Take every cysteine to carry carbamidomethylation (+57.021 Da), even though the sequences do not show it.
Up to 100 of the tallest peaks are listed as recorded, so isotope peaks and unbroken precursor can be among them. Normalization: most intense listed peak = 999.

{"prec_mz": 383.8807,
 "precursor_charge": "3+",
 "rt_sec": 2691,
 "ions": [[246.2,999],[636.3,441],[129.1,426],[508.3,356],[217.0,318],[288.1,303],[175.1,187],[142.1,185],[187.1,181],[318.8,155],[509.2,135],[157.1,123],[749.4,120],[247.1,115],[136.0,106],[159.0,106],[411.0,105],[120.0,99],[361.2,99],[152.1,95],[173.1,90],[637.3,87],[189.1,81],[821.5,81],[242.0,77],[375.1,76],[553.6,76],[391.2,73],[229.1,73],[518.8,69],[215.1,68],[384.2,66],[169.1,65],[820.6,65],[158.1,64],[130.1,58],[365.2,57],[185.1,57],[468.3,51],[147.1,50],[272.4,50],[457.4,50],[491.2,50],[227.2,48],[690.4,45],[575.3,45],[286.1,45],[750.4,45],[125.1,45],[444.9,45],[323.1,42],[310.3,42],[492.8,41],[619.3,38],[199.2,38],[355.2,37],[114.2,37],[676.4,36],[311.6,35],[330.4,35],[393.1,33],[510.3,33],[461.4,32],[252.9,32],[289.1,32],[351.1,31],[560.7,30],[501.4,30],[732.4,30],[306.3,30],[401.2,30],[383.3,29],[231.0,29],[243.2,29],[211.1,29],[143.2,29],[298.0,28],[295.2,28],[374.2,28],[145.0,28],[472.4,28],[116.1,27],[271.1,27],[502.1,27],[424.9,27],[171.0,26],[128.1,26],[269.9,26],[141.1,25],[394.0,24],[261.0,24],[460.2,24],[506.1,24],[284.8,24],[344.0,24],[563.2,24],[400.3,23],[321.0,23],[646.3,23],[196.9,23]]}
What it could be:
1. LTDALKFDAR - confident
Modified residues: none; Molecular formula: C51H84N14O16; Monoisotopic mass: 1148.6190 Da; Error: +1.1 ppm; Matched intensity: 40%; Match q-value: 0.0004; Observed mass: 1148.620 Da
Matched peaks: [(120.0, "immonium F"), (157.1, "y(1)-18"), (175.1, "y(1)"), (187.1, "a(2)"), (215.1, "b(2)"), (246.2, "y(2)"), (318.8, "y(5)(2+)"), (361.2, "y(3)"), (401.2, "b(4)"), (411.0, "y(7)(2+)"), (508.3, "y(4)"), (509.2, "y(4) isotope"), (636.3, "y(5)"), (637.3, "y(5) isotope"), (749.4, "y(6)"), (750.4, "y(6) isotope")]

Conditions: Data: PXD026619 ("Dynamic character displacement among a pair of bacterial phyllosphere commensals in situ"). Species in the dataset: Rhizobium sp. Leaf68 and Sphingomonas sp. Leaf257. Two leaf commensal bacteria, Sphingomonas Leaf257 and Rhizobium Leaf68, were recovered from Arabidopsis phyllosphere after mono- or co-colonization and their proteomes compared. Growth on agar served as a reference to in planta conditions. The aim was to test whether co-occurrence shifts proteome allocation. For digestion, trypsin was used. Run on Orbitrap Fusion, fragmented with HCD. Fragment m/z values are accurate only to about 0.5.